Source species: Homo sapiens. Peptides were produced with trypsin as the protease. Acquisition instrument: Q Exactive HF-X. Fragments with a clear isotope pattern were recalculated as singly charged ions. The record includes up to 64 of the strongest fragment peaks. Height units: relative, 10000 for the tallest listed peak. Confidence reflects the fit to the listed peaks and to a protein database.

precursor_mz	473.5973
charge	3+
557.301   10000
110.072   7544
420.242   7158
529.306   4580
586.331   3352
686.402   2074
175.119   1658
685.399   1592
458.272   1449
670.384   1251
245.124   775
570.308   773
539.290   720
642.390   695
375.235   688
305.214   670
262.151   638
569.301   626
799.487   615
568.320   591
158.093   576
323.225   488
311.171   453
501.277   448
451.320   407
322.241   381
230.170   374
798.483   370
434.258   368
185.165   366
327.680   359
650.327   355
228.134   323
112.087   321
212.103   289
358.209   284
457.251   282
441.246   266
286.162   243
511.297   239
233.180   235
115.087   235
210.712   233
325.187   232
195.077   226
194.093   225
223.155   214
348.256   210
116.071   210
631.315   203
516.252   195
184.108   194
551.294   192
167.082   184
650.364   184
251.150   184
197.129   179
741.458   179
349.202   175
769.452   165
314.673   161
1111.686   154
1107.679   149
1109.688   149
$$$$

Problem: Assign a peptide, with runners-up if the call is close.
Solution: (tmtpro)-DHLVQM(ox)LSR (confidence 0.99)

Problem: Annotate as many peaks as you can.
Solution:
y1 +R 175.119
y2 +S 262.151
y3 +L 375.235
y5 +QM(ox) 650.327
b1 +(tmtpro)-D 420.242
b2 +H 557.301
b3 +L 670.384
b4 +V 769.452
y1-17 158.093
y2-17 245.124
y3-17 358.209
y4-64 458.272
y5-64 586.331
y6-64 685.399
y7-64 798.483
b2-18 539.290
b7-18^2+ 570.308
a2 529.306
a3 642.390
a4 741.458
int HL-28 223.155
int VQ 228.134
int HL 251.150
Imm-H 110.072
Imm-R-17 112.087
whole tag 305.214

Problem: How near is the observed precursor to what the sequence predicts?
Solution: Theoretical m/z = 473.5964, thus error = +2.0 ppm.

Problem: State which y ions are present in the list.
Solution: y1, y2, y3 and y5.